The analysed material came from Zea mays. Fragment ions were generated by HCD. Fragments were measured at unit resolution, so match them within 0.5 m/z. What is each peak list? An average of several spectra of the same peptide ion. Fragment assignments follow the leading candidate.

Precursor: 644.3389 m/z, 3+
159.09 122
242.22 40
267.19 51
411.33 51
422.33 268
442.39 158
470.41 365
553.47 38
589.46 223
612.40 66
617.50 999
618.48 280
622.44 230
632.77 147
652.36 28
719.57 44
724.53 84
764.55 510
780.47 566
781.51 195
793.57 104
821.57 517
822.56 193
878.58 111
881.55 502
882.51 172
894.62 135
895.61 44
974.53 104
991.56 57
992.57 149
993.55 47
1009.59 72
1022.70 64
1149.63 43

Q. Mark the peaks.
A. 411.33 (b7^2) | 422.33 (y4) | 442.39 (a4) | 470.41 (b4) | 589.46 (a5) | 617.50 (b5) | 618.48 (b5+i) | 622.44 (y6) | 764.55 (b6) | 780.47 (y8) | 781.51 (y8+i) | 793.57 (a7) | 821.57 (b7) | 822.56 (b7+i) | 881.55 (y9) | 882.51 (y9+i) | 894.62 (a8) | 991.56 (y10-H2O) | 992.57 (y10-NH3) | 993.55 (y10-NH3+i) | 1009.59 (y10) | 1022.70 (a9) | 1149.63 (y12-H2O)

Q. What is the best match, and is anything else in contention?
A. RVTIFFGTQTGTAEGFAK
ID confidence: secure, 99%

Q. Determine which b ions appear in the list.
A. b4, b5, b6 and b7.

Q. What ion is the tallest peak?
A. The peak at m/z 617.50 is assigned to b5, which represents the first 5 residues (RVTIF), charge 1+.